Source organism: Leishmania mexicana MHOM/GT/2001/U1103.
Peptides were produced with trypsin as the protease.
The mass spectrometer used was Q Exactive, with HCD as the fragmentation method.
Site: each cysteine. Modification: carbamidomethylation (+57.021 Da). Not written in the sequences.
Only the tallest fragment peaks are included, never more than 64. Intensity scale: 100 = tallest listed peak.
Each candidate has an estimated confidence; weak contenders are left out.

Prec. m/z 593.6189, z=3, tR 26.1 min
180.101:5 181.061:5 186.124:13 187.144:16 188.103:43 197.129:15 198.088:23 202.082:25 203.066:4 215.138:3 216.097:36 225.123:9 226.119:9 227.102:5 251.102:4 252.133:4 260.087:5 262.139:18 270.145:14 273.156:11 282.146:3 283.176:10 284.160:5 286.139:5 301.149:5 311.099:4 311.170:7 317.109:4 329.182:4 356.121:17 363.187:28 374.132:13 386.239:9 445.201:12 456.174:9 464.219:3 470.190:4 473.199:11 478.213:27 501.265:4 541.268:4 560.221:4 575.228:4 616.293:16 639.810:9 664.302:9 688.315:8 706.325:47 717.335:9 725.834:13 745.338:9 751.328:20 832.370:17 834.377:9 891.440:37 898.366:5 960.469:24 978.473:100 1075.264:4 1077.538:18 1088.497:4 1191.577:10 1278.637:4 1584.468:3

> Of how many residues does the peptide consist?
17 residues.

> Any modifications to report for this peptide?
Modifications to report: none.

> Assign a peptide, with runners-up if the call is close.
NTLGDSNVSGKLDDTDK, high, 99%

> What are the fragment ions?
int. GK (186.12) | int. TL-CO (187.14) | a2 (188.10) | int. TL-H2O (197.13) | b2-H2O (198.09) | int. SN (202.08) | int. DS (203.07) | int. TL (215.14) | b2 (216.10) | int. GDS (260.09) | y2 (262.14) | int. SGK (273.16) | int. LGD (286.14) | int. SNV (301.15) | b3-H2O (311.17) | int. DSN (317.11) | b3 (329.18) | y3 (363.19) | int. GDSN (374.13) | int. SGKL (386.24) | y4 (478.21) | y5-H2O (575.23) | y12^2+ (639.81) | y6-H2O (688.32) | y6 (706.33) | y14^2+ (725.83) | y8 (891.44) | y9-H2O (960.47) | y9 (978.47) | y10 (1077.54) | y11 (1191.58)

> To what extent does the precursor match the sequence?
m/z (calc) = 593.6183; error = +1.0 ppm.